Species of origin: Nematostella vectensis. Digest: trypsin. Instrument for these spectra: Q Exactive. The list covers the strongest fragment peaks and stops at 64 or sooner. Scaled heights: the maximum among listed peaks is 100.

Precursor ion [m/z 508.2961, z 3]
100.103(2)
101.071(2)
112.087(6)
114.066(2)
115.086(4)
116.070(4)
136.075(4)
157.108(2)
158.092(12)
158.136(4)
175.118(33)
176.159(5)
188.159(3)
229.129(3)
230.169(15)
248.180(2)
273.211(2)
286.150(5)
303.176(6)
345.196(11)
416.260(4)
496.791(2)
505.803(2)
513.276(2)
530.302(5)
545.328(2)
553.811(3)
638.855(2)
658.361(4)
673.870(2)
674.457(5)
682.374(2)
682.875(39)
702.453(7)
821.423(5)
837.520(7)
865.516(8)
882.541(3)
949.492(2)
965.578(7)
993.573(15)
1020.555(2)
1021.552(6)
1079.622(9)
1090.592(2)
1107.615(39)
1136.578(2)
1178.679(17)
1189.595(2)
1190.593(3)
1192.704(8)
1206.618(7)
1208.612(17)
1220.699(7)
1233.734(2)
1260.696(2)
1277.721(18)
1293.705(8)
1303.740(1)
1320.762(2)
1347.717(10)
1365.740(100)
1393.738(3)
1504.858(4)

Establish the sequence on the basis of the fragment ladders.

With m/z 508.2961 and charge 3+, the precursor has a neutral mass of 1521.866 Da.

y series | from C-terminus | start H2O + H+ (19.018):
y1 175.118: +156.100 = R
y ion 303.176: +128.058 = a gap that could be Q, or A + G
y ion 416.260: +113.084 = L/I
y ion 530.302: +114.042 = N
y ion 658.361: +128.059 = Q
y ion 821.423: +163.062 = Y
y ion 1178.679: +357.256 = K(+229.16)
Gap between the last y ion and the whole peptide (MH+): 344.19 = D with the terminal +229.16

With a proton (1.007) as the starting point, the b ladder from the N-terminus reads:
b1 345.196: +344.189 = D with the terminal +229.16
b2 702.453: +357.257 = K(+229.16)
b3 865.516: +163.063 = Y
b4 993.573: +128.057 = Q
b5 1107.615: +114.042 = N
b6 1220.699: +113.084 = L/I
b7 1277.721: +57.022 = G
The whole peptide (MH+ - H2O) lies 227.14 above the last b ion, matching a gap that could be A + R, or L/I + N, or Q + V

The complement of y 175.118 lies 71.04 from b 1277.721: A

Sequence matched: [+229.1629]-DK[+229.1629]YQNIGAR (theoretical mass 1521.867 Da). Telling L from I takes more than these masses.

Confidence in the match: 99%
Marked peaks: {"1107.615": "b5", "175.118": "y1", "1277.721": "b7", "1178.679": "y8", "993.573": "b4", "230.169": "intact tag", "158.092": "y1-NH3", "345.196": "b1", "1079.622": "a5", "1192.704": "a6", "865.516": "b3", "837.520": "a3", "702.453": "b2", "965.578": "a4", "1220.699": "b6", "112.087": "immonium R-NH3", "303.176": "y3", "674.457": "a2", "530.302": "y5", "286.150": "y3-NH3", "821.423": "y7", "416.260": "y4", "136.075": "immonium Y", "658.361": "y6", "229.129": "y2-NH3", "513.276": "y5-NH3", "157.108": "y1-H2O", "101.071": "immonium Q", "1090.592": "b5-NH3", "1260.696": "b7-NH3"}